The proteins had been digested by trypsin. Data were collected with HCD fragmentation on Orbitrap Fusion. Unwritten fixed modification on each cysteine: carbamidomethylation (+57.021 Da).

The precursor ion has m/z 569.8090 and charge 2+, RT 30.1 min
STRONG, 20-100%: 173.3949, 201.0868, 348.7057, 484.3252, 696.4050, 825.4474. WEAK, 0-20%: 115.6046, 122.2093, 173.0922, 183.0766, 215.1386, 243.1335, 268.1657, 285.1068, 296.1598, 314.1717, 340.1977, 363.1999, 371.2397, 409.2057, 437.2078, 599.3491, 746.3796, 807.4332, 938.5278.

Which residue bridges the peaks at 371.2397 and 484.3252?
The residue matching the gap of 113.0855 is leucine or isoleucine (L/I), residue mass 113.0841.

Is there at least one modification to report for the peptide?
No.

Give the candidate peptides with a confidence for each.
EAIEPDLPVR
Posterior probability: 99%

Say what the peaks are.
173.0922	a2+
183.0766	b2-H2O+
201.0868	b2+
215.1386	int(IE-CO)
243.1335	int(IE)
296.1598	b3-H2O+
314.1717	b3+
348.7057	y6++
371.2397	y3+
484.3252	y4+
599.3491	y5+
696.4050	y6+
807.4332	y7-H2O+
825.4474	y7+
938.5278	y8+

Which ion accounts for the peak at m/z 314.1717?
m/z 314.1717 is assigned as b3+, that is, the first 3 residues (EAI), charge 1+.